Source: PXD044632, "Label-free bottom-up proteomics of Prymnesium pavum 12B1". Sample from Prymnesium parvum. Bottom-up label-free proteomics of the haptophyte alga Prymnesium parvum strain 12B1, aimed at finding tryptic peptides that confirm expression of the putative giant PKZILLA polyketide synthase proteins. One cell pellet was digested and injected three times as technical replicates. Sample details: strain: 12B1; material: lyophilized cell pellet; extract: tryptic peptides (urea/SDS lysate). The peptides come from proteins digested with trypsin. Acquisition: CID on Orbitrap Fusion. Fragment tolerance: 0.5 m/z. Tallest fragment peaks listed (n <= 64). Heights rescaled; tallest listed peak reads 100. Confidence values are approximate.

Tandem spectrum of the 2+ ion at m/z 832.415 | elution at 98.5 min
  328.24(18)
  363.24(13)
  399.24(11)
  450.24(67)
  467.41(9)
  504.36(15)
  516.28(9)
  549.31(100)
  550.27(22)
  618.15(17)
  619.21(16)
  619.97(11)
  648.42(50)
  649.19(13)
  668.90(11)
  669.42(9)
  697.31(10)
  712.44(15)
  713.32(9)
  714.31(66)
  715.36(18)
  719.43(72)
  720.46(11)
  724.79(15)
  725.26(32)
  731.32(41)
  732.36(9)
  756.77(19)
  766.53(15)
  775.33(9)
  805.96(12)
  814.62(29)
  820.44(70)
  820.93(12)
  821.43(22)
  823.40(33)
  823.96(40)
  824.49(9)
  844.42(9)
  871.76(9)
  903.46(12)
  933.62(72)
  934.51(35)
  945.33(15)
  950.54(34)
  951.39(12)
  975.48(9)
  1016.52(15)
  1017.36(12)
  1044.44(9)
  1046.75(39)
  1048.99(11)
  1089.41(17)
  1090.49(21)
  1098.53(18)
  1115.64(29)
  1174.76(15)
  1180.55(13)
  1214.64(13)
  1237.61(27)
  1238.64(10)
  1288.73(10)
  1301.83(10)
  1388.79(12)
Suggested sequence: SQC(cam)NQILTAVVSGMR
Chance of being right: 99%
Mods: carbamidomethylation on C3 | Monoisotopic mass: 1662.8182 Da | Matched intensity: 64% | Bond coverage: 11 of 14 | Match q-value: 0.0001 | Protein: Importin N-terminal domain-containing protein (AB1Y20_006928, A0AB34IZT8) | Species: Prymnesium parvum | Precursor neutral mass: 1662.815 Da
Annotation:
363.24,y(3) +GMR
450.24,y(4) +S
549.31,y(5) +V
648.42,y(6) +V
719.43,y(7) +A
820.44,y(8) +T
933.62,y(9) +L
467.41,y(9)²⁺
1046.75,y(10) +I
1174.76,y(11) +Q
1288.73,y(12) +N
725.26,y(13)²⁺ +C(cam)
618.15,b(5)
731.32,b(6) +I
844.42,b(7) +L
945.33,b(8) +T
1016.52,b(9) +A
1115.64,b(10) +V
1214.64,b(11) +V
1301.83,b(12) +S
714.31,b(6)-NH3
1098.53,b(10)-NH3
823.40,precursor-H2O²⁺
550.27,y(5) isotope
715.36,b(6)-NH3 isotope
720.46,y(7) isotope
732.36,b(6) isotope
934.51,y(9) isotope
1017.36,b(9) isotope